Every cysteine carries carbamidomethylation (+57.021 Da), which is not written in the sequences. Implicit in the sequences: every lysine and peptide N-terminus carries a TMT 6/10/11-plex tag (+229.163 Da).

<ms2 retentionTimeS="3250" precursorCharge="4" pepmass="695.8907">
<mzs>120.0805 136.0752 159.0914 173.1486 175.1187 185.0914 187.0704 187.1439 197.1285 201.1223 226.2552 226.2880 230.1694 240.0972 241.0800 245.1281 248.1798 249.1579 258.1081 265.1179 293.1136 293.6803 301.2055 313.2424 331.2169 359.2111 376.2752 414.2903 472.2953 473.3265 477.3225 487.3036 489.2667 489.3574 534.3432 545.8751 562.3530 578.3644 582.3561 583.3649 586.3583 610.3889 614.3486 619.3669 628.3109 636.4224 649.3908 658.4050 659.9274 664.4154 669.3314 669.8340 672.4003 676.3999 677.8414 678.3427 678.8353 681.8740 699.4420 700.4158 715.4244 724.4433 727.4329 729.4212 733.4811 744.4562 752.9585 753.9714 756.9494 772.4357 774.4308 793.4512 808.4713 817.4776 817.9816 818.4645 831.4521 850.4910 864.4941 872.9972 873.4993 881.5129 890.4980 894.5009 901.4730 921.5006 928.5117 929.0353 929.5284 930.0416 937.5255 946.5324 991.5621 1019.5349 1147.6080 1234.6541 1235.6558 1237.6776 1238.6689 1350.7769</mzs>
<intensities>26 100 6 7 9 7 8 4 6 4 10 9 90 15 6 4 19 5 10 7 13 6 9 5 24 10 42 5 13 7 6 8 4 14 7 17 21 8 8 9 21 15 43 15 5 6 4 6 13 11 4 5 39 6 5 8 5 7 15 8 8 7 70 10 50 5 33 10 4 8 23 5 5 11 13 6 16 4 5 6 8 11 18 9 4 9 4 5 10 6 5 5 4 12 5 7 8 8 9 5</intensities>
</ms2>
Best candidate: TPWLYEQEGEVEKPFIK, very high
Modified residues: only the fixed ones; Chemical formula: C123[13C]12H205N24[15N]3O35; Theoretical neutral mass: 2779.5405 Da; Mass error: -2.4 ppm; Share of listed intensity explained: 59%; Bonds covered: 15 of 16; From protein: Pericentriolar material 1 protein (PCM1, Q15154); Taxon: Homo sapiens; Residues the ladder does not order: P2-W3
Peak labels:
120.0805,imm. F
136.0752,imm. Y
159.0914,imm. W
187.0704,EG internal
230.1694,tag ion
240.0972,EQ-H2O internal
245.1281,PF internal
258.1081,EQ internal
265.1179,YE-CO internal
293.1136,YE internal
331.2169,b1
376.2752,y1
487.3036,EK internal
489.3574,y2
545.8751,y5(2+)
586.3583,a3
610.3889,y6(2+)
614.3486,b3
636.4224,y3
659.9274,y7(2+)
699.4420,a4
724.4433,y8(2+)
727.4329,b4
733.4811,y4
744.4562,y9-NH3(2+)
752.9585,y9(2+)
808.4713,y10-H2O(2+)
817.4776,y10(2+)
817.9816,y10(2+) M+1
872.9972,y11-NH3(2+)
873.4993,y11-NH3(2+) M+1
881.5129,y11(2+)
890.4980,b5
937.5255,y12-NH3(2+)
1019.5349,b6
1147.6080,b7

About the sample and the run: The sample was taken from Homo sapiens. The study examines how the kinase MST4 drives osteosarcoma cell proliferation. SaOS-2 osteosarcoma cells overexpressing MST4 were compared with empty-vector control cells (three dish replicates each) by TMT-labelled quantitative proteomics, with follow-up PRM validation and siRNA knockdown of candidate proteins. The proteins were cleaved with trypsin. Tandem mass spectra were obtained on Orbitrap Fusion by means of HCD fragmentation.